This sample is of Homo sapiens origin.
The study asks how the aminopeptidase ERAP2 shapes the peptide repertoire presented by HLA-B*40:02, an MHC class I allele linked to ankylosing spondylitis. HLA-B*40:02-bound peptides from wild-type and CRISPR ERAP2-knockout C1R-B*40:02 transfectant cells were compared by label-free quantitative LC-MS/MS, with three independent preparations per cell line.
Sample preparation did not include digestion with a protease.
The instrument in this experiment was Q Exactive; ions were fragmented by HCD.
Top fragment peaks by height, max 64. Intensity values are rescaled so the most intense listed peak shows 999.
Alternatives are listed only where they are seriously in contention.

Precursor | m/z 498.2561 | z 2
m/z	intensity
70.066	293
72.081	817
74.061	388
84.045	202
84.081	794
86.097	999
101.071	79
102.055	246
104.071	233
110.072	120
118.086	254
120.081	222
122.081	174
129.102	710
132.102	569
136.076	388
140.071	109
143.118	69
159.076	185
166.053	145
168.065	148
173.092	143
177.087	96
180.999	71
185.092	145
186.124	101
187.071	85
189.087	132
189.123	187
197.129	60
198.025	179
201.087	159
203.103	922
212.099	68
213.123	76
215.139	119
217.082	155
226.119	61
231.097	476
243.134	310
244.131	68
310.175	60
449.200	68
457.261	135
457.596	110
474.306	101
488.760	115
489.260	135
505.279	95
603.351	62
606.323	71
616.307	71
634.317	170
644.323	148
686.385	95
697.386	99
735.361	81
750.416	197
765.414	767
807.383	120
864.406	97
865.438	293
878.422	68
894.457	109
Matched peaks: 72.081: immonium V | 74.061: a1 | 84.045: immonium E-18 | 84.081: immonium K-17 | 86.097: immonium L/I | 102.055: immonium E | 132.102: y1 | 136.076: immonium Y | 159.076: int(EG-28) | 186.124: int(GK) | 187.071: int(EG) | 203.103: a2 | 231.097: b2 | 243.134: y2-18 | 449.200: int(VGYE) | 735.361: b7 | 765.414: y7 | 864.406: b8 | 894.457: y8
Call: TEGKVGYEL (0.99)
PTMs: none; Formula: C44H70N10O16; Theoretical neutral mass: 994.4971 Da; Error: +0.5 ppm; Explained intensity: 54%; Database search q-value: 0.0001; Protein: U4/U6 small nuclear ribonucleoprotein Prp31 (PRPF31, Q8WWY3); Position in protein: 312-320; Taxon: Homo sapiens; Observed mass: 994.498 Da